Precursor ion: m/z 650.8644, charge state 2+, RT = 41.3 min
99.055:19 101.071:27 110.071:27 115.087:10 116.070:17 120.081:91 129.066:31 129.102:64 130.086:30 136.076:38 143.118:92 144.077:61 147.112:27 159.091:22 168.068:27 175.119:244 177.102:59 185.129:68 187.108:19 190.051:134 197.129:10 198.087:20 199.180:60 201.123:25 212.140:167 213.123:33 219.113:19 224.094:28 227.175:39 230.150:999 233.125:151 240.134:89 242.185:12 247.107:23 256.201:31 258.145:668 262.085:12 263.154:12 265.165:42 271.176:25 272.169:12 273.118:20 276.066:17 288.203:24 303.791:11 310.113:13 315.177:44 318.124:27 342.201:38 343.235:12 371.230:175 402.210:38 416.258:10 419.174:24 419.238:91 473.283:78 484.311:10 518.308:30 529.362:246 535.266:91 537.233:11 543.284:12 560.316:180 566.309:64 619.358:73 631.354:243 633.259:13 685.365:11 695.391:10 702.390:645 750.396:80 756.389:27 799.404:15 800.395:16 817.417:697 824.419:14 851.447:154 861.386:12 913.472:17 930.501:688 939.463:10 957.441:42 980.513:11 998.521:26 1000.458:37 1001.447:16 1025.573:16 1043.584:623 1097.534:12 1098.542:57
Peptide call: [Carbamidomethyl]-SLLLDAASGQLR
ID confidence: moderate, 65%
Fragment ions: 230.150 = a2 | 817.417 = y8 | 930.501 = y9 | 258.145 = b2 | 702.390 = y7 | 1043.584 = y10 | 175.119 = y1 | 631.354 = y6 | 560.316 = y5 | 371.230 = b3 | 240.134 = b2-H2O | 473.283 = y4 | 199.180 = LL-CO internal | 227.175 = LL internal | 342.201 = LLD internal | 101.071 = imm. Q | 271.176 = y2-NH3 | 288.203 = y2 | 273.118 = SGQ internal | 913.472 = y9-NH3 | 800.395 = y8-NH3 | 1025.573 = y10-H2O | 799.404 = y8-H2O | 543.284 = y5-NH3 | 343.235 = a3 | 685.365 = y7-NH3 | 416.258 = y3 | 484.311 = b4

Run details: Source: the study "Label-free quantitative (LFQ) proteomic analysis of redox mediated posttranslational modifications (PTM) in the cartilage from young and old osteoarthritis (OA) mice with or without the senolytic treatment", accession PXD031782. Species: Mus musculus. Sample conditions: strain: C57BL/6; material: knee joint cartilage; health: osteoarthritis (anterior cruciate ligament transection). The proteins underwent trypsin digestion. The instrument used was Q Exactive HF.